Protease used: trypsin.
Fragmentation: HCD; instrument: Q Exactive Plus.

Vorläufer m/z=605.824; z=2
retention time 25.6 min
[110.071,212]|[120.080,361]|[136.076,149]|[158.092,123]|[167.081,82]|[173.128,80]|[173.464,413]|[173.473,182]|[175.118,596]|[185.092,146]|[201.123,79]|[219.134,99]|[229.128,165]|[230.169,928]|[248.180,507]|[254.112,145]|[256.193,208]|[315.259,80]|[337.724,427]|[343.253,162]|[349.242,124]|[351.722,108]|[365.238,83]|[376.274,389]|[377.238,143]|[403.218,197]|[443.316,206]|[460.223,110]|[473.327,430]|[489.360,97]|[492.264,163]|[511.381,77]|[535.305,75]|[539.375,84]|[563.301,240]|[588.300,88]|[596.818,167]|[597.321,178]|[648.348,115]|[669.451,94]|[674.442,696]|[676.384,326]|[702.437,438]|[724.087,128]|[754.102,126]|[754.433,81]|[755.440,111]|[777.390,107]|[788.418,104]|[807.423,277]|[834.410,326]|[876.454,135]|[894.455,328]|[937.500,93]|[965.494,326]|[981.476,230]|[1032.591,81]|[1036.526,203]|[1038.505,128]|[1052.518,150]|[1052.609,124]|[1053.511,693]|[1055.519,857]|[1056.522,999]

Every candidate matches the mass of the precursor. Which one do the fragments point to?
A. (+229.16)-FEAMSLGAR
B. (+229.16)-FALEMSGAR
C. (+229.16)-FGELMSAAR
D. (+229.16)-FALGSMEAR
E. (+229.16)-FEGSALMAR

Answer: C

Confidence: almost certain, 99%
Peaks accounted for: Imm-F (120.080) | y1-NH3 (158.092) | y1 (175.118) | y2-NH3 (229.128) | whole tag (230.169) | a1 (349.242) | b1 (377.238) | a3 (535.305) | b3 (563.301) | precursor-H2O(2+) (596.818) | precursor-H2O(2+)+i (597.321) | y6 (648.348) | b4 (676.384) | y7 (777.390) | b5 (807.423) | y8 (834.410) | b6-H2O (876.454) | b6 (894.455) | a7 (937.500) | b7 (965.494) | b8 (1036.526)